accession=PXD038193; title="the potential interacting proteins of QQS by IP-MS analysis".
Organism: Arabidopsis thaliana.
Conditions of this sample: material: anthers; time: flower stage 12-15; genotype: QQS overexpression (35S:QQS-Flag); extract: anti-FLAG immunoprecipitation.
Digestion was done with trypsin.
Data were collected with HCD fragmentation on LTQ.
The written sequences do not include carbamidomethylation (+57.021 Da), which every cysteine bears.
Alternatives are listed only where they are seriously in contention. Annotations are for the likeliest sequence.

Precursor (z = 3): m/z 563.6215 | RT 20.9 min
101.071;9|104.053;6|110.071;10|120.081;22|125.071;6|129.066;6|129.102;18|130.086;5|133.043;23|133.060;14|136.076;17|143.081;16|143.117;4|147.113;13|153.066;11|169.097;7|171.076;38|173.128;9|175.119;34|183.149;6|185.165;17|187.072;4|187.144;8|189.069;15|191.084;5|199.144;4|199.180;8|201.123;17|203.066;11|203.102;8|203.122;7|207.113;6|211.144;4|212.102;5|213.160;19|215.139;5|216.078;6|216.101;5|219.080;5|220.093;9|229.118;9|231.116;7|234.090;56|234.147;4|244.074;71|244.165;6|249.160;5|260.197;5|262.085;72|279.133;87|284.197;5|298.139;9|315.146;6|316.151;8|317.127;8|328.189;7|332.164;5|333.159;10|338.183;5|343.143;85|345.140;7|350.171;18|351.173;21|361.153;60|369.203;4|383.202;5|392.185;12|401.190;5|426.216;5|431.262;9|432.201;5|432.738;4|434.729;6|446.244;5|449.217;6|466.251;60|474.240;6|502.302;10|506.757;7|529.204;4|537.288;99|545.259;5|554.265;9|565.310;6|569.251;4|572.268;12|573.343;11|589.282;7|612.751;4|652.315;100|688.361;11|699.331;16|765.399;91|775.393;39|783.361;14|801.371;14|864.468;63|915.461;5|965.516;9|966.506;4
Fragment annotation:
* 147.113 = y1
* 260.197 = y2
* 431.262 = y4
* 502.302 = y5
* 688.361 = y7
* 775.393 = y8
* 572.268 = b6
* 801.371 = b8
* 401.190 = b8^2+
* 129.102 = y1-18
* 130.086 = y1-17
* 298.139 = b3-17
* 783.361 = b8-18
* 392.185 = b8-18^2+
* 449.217 = b9-17^2+
* 101.071 = imm(Q)
What it could be:
- KADEGAQTISDAAGNLK (90%)
Neutral mass: 1687.843 Da; Order not fixed by the main ion series: K1-A6, Q7-T8, D11-A12, G14-N15